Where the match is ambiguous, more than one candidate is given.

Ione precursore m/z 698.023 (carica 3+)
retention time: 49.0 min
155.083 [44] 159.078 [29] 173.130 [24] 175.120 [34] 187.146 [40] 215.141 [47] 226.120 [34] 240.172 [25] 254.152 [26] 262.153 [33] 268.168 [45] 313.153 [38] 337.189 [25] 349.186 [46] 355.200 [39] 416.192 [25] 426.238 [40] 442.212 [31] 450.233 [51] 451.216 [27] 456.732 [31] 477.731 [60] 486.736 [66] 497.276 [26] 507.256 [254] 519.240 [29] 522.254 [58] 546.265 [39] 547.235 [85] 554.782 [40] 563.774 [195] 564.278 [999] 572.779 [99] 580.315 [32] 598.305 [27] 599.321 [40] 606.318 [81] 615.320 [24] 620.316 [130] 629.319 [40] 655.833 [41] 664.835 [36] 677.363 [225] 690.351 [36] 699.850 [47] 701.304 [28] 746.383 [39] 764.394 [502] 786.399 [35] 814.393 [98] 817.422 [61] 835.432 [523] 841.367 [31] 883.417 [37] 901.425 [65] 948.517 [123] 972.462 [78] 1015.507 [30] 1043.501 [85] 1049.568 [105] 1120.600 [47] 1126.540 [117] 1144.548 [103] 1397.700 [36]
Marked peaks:
mz,ion
564.278,y6
835.432,y9
764.394,y8
507.256,y5
677.363,y7
563.774,b12-H2O²⁺
620.316,b13-H2O²⁺
948.517,y10
1126.540,b12-H2O
1049.568,y11
1144.548,b12
572.779,b12²⁺
814.393,b8
1043.501,b11
547.235,b5
972.462,b10
486.736,b10²⁺
901.425,b9
817.422,y9-H2O
477.731,b10-H2O²⁺
522.254,b11²⁺
450.233,y4
215.141,TL internal
1120.600,y12
349.186,y3
268.168,PGL internal
155.083,PG internal
655.833,b14-H2O²⁺
426.238,PGLSA internal
187.146,TL-CO internal
629.319,b13²⁺
746.383,y8-H2O
355.200,PGLS internal
546.265,y6-H2O
883.417,b9-H2O
664.835,b14²⁺
1397.700,b15-H2O
786.399,a8
175.120,y1
262.153,y2
442.212,b9-H2O²⁺
1015.507,a11
159.078,SA internal
519.240,a5
701.304,b7
451.216,b9²⁺
497.276,PGLSAA internal
416.192,b4
Possible peptides: {"GSRN(deam)MPGLSAATLASLGGTSSR": "99%"}
Matched intensity: 90%
From protein: Leucine-rich repeat flightless-interacting protein 1 (LRRFIP1, Q32MZ4)
Measured neutral mass: 2091.047 Da
Residues whose order the peaks leave open: G1-N4, P6-G7

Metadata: This one is from Homo sapiens. Proteins were digested with trypsin. Fragmentation type: HCD.